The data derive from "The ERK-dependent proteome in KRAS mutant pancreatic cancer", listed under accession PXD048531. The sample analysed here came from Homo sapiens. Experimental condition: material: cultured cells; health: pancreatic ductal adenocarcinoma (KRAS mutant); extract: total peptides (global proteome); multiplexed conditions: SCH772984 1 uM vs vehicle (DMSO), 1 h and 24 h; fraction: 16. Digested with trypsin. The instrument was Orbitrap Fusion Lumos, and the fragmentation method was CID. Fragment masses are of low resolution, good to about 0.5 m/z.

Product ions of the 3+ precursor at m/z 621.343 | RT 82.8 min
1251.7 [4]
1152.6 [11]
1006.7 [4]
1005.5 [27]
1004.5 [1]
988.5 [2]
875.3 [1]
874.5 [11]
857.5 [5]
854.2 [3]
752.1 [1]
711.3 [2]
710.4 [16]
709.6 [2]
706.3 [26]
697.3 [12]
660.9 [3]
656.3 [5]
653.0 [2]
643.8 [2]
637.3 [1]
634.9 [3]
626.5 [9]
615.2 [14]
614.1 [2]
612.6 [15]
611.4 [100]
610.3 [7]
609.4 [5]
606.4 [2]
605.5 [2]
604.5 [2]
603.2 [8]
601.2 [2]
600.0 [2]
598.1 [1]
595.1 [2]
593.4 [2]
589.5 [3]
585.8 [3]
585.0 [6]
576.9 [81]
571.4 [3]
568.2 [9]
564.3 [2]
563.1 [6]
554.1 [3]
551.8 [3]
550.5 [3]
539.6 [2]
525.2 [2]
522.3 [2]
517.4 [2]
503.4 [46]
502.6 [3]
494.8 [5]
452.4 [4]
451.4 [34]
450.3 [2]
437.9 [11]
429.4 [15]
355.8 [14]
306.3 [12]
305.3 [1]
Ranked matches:
  (+304.21)-LVENGGMFVC(+57.02)K(+304.21) (very high, 99%)
Molecular formula: C70[13C]14H138N16[15N]4O22S2 | Intensity explained: 73% | Bonds covered: 7 of 10 | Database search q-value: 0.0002 | Protein: Transcription elongation factor SPT5 (SUPT5H, O00267) | Protein's organism: Homo sapiens | Measured neutral mass: 1861.007 Da | Residues whose order the peaks leave open: L1-V2, E3-N4
Fragment matches: 306.3 is y2++, 355.8 is y3++, 437.9 is b6++, 451.4 is y1, 452.4 is y1 M+1, 503.4 is b7++, 517.4 is b2, 551.8 is y7++, 576.9 is b8++, 593.4 is y2-H2O, 611.4 is y2, 626.5 is b9++, 697.3 is b10-H2O++, 706.3 is b10++, 710.4 is y3, 711.3 is y3 M+1, 857.5 is y4, 874.5 is b6, 875.3 is b6 M+1, 1005.5 is b7, 1006.7 is b7 M+1, 1152.6 is b8, 1251.7 is b9